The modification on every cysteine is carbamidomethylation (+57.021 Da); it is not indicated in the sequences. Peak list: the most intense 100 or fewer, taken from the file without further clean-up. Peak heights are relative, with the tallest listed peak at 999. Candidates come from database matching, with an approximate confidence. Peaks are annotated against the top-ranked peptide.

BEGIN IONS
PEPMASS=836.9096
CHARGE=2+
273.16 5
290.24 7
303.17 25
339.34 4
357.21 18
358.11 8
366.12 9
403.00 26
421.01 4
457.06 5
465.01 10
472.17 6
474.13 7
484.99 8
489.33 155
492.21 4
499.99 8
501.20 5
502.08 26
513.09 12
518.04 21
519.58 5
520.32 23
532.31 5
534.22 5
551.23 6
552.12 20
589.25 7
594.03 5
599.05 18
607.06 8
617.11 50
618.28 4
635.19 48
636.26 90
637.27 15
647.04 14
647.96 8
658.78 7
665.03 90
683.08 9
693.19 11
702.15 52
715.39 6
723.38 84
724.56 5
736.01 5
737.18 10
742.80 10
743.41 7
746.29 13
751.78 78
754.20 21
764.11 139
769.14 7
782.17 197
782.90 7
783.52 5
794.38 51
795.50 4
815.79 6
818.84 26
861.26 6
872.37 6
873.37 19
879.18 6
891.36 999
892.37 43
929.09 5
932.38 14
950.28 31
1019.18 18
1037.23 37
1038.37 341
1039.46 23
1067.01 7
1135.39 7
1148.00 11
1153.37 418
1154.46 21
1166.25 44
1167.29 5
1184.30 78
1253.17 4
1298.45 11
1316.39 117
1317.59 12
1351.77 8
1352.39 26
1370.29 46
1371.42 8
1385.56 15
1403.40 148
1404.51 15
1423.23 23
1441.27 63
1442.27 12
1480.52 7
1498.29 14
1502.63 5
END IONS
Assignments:
- 303.17: y3
- 489.33: y4
- 502.08: b5-H2O
- 617.11: b6-H2O
- 618.28: b6-H2O isotope
- 635.19: b6
- 636.26: y5
- 637.27: y5 isotope
- 702.15: y12++
- 723.38: y6
- 724.56: y6 isotope
- 751.78: y13++
- 754.20: a7
- 764.11: b7-H2O
- 782.17: b7
- 794.38: y7
- 795.50: y7 isotope
- 891.36: y8
- 892.37: y8 isotope
- 950.28: b9
- 1037.23: b10
- 1038.37: y9
- 1039.46: y9 isotope
- 1153.37: y10
- 1154.46: y10 isotope
- 1166.25: b11-H2O
- 1167.29: b11-H2O isotope
- 1184.30: b11
- 1316.39: y11
- 1352.39: b12-H2O
- 1370.29: b12
- 1371.42: b12 isotope
- 1403.40: y12
- 1404.51: y12 isotope
- 1441.27: b13
- 1442.27: b13 isotope
Candidate peptides:
- GLVSYDFPASFWAGR, probability 99%
Modifications: none; Chemical formula: C80H109N19O21; Calculated monoisotopic mass: 1671.8045 Da; Precursor error: +0.1 ppm; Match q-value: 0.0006; Observed mass: 1671.805 Da

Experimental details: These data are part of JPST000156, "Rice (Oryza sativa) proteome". Derived from Oryza sativa. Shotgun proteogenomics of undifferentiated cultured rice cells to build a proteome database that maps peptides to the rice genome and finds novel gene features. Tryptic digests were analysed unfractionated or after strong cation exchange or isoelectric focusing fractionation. Sample conditions: material: undifferentiated cultured cells; extract: tryptic digest. Cleavage enzyme: trypsin. Which instrument? LTQ Orbitrap. Fragment masses are of low resolution, good to about 0.5 m/z.